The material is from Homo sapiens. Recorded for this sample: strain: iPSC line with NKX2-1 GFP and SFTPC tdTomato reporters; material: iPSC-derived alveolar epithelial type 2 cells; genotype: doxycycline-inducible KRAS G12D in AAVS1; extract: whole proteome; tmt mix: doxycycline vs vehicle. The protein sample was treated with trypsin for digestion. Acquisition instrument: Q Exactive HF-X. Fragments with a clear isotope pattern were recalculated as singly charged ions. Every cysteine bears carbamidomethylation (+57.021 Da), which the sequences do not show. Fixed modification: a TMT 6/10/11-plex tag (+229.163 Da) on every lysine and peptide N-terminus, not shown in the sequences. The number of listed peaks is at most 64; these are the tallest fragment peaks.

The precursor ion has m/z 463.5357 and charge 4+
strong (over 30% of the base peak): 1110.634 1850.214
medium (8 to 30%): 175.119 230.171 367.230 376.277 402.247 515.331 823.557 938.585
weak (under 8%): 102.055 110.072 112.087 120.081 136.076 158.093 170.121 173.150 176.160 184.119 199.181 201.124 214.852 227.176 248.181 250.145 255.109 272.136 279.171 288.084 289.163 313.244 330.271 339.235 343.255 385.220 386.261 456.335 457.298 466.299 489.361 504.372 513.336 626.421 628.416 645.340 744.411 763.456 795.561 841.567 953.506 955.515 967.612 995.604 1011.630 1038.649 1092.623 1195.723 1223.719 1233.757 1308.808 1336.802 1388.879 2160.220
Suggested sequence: HVKN(+0.98)GDILLLNR [98%]
Molecular formula: C77[13C]8H145N21[15N]2O22 | Theoretical neutral mass: 1850.1144 Da | Precursor mass error: -0.4 ppm | Matched intensity: 60% | Backbone bonds with an ion: 11 of 11 | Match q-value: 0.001 | Precursor neutral mass: 1850.114 Da | Order not shown by the fragments: none
Fragment ions: 110.072 [imm. H]; 112.087 [imm. R-17]; 158.093 [y1-17]; 175.119 [y1]; 184.119 [b1^2]; 199.181 [int IL-28]; 227.176 [int IL]; 230.171 [intact tag]; 272.136 [y2-17]; 288.084 [int N(+0.98)GD]; 289.163 [y2]; 339.235 [a1]; 367.230 [b1]; 385.220 [y3-17]; 402.247 [y3]; 466.299 [b2]; 515.331 [y4]; 628.416 [y5]; 645.340 [int KN(+0.98)GD]; 795.561 [a3]; 823.557 [b3]; 938.585 [b4]; 967.612 [a5]; 995.604 [b5]; 1092.623 [b6-18]; 1110.634 [b6]; 1195.723 [a7]; 1223.719 [b7]; 1308.808 [a8]; 1336.802 [b8]